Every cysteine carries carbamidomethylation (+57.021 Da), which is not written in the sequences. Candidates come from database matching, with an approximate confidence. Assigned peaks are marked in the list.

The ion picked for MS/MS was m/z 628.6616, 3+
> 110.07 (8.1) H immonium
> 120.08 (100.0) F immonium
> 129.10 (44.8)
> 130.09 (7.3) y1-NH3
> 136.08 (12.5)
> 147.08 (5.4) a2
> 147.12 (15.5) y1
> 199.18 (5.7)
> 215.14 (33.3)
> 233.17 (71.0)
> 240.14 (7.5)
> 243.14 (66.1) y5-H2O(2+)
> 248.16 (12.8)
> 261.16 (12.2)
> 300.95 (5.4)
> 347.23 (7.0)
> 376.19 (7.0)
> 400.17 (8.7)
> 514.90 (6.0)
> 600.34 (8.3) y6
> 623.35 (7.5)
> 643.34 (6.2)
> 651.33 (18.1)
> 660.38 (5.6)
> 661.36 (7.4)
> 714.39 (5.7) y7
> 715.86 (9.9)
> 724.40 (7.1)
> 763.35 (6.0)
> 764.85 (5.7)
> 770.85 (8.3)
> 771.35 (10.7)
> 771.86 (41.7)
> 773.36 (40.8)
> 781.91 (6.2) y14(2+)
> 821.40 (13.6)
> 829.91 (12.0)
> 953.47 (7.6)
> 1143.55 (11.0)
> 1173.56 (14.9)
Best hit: SSFFNHTVHLNPVAGEK
Confidence in the match: 90%
PTMs: none
Formula: C85H126N24O25
Calculated mass: 1882.9326 Da
Backbone bonds with an ion: 4 of 16
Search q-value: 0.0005
Neutral mass: 1882.963 Da
Order taken from the database: S1-F3, F4-L10, P12-E16

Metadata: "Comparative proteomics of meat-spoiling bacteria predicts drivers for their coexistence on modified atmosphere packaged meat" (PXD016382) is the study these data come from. Conditions of this sample: material: bacterial cells; medium: meat simulation medium; time: exponential growth phase. Protease used: trypsin. MS/MS on Q Exactive HF-X, fragmentation by HCD.